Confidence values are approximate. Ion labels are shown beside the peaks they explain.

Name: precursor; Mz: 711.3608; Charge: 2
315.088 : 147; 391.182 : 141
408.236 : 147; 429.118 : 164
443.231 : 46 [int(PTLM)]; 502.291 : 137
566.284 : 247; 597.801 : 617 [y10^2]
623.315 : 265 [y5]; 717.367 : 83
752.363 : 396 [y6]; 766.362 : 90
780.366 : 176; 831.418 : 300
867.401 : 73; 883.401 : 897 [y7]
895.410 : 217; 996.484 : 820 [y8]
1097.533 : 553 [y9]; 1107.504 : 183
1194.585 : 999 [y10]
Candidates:
1) LNPTLMESQNFK	99%
Theoretical neutral mass: 1420.7021 Da
Share of listed intensity explained: 69%
Bond coverage: 6 of 11
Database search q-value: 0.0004
Measured neutral mass: 1420.707 Da

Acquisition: Material from Arabidopsis thaliana was analysed. Experimental condition: strain: Col-0; time: 2.5 weeks growth; medium: soil, 16 hour photoperiod. The proteins were cleaved with trypsin. Tandem mass spectra were obtained on Q Exactive.